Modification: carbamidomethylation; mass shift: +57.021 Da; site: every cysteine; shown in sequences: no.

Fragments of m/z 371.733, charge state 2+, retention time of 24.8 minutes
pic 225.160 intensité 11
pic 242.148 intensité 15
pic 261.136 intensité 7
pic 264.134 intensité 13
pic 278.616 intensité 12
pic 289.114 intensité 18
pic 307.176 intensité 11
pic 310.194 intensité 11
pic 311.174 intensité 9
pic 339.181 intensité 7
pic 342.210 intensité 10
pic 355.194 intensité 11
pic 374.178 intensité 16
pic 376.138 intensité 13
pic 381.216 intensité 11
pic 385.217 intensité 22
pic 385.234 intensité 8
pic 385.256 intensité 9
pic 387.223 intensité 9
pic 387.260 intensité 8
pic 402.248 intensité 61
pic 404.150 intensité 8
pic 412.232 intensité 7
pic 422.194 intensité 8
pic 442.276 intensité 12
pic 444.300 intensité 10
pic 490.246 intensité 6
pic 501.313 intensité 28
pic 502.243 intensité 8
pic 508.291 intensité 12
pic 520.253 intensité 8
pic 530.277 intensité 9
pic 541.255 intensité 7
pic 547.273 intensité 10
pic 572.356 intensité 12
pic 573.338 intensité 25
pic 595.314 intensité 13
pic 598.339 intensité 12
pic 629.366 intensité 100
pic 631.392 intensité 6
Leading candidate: LGAVGLGR, 0.90
Mods: none | Share of listed intensity explained: 40% | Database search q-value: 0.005 | Protein match: Carboxypeptidase Q (CCNA_02627, A0A0H3CB13) | Location: 109-116 | Precursor neutral mass: 741.451 Da
Assignments: y7 629.366; y4 402.248; y5 501.313; y4-NH3 385.217; b3 242.148; y6 572.356

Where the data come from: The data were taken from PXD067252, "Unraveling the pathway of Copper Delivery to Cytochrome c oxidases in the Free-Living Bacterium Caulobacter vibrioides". The specimen is from Caulobacter vibrioides NA1000. Sample details: strain: NA1000; material: whole cells. The digest was prepared with trypsin. MS/MS acquired on timsTOF Pro.